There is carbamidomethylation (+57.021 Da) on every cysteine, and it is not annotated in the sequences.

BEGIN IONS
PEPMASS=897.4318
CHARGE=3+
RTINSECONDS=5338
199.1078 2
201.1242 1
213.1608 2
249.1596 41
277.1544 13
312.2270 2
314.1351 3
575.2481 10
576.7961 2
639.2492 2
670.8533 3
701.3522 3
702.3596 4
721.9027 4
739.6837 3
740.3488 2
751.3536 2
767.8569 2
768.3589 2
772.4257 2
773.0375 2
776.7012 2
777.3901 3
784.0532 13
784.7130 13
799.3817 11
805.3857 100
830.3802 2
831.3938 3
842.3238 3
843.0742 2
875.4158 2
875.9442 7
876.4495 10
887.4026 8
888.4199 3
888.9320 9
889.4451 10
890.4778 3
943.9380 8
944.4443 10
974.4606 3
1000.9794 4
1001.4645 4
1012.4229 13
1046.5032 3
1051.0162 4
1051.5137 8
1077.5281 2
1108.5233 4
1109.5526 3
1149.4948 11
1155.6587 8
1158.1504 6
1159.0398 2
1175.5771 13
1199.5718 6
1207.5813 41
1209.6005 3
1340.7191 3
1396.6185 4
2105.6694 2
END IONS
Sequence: YLPTDTLLNHM[+15.9949]LIHGLSCPYCR
Posterior probability: 90%
Mods: oxidation on M11
Elemental formula: C118H184N32O34S3
Backbone bonds with an ion: 11 of 21
Source protein: Activity-dependent neuroprotector homeobox protein (ADNP, Q9H2P0)
Protein positions: 497-518
Protein's organism: Homo sapiens
Annotation: 805.3857 [y20+++], 1207.5813 [y20++], 249.1596 [a2], 1012.4229 [y8], 1175.5771 [y20-CH4SO++], 277.1544 [b2], 1149.4948 [y9], 944.4443 [y15++ isotope], 575.2481 [y9++], 887.4026 [y14++], 1051.5137 [y17++ isotope], 943.9380 [y15++], 1108.5233 [y18++], 1051.0162 [y17++], 314.1351 [internal-PTD], 842.3238 [y6], 843.0742 [y21+++], 1159.0398 [y19++], 830.3802 [y13++], 773.0375 [y19+++]

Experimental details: organism=Homo sapiens. Conditions of this sample: strain: U2OS; treatment: untreated; time: 0 h; extract: His10-SUMO-2 conjugate purification (denaturing). Enzymatic digestion was performed using trypsin. Tandem mass spectra were obtained by HCD.